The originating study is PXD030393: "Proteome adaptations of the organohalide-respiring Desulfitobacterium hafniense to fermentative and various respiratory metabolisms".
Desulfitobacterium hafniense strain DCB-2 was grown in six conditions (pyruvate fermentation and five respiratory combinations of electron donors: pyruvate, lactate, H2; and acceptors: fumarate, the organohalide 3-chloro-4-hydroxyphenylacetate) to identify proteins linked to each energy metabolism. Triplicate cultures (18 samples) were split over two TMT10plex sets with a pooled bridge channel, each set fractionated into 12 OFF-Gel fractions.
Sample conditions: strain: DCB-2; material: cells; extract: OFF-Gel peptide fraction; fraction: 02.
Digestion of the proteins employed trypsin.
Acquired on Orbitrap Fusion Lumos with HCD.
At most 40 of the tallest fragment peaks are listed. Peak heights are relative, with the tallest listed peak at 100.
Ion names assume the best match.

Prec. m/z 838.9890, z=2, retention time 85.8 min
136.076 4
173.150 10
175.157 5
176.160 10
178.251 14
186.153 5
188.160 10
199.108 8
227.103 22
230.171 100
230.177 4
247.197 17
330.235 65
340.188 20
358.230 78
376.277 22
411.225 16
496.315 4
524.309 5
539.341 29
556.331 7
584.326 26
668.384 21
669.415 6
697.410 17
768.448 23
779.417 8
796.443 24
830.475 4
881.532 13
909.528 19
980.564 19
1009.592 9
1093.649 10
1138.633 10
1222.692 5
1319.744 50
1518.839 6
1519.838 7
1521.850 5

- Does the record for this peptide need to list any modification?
  Yes, this peptide has a TMT 6/10/11-plex tag on the N-terminus and a TMT 6/10/11-plex tag on K10.

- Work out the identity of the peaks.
  376.277 (y1), 539.341 (y2), 668.384 (y3), 796.443 (y4), 909.528 (y5), 980.564 (y6), 1093.649 (y7), 1222.692 (y8), 1319.744 (y9), 358.230 (b1), 584.326 (b3), 697.410 (b4), 768.448 (b5), 881.532 (b6), 1009.592 (b7), 1138.633 (b8), 779.417 (y4-NH3), 330.235 (a1), 556.331 (a3), 669.415 (a4), 830.475 (precursor-NH3 2+), 199.108 (int(PE-CO)), 227.103 (int(PE)), 340.188 (int(PEL)), 411.225 (int(PELA)), 524.309 (int(PELAL)), 136.076 (imm(Y)), 230.171 (intact tag)

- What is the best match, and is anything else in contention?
  [TMT6plex]-QPELALQEYK[TMT6plex], 99%

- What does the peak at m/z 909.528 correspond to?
  You are looking at y5 at m/z 909.528, which corresponds to the last 5 residues (LQEYK), charge 1+.

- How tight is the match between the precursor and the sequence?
  The error is +5.0 ppm relative to the theoretical m/z of 838.9848.

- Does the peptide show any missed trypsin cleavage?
  Missed sites: 0.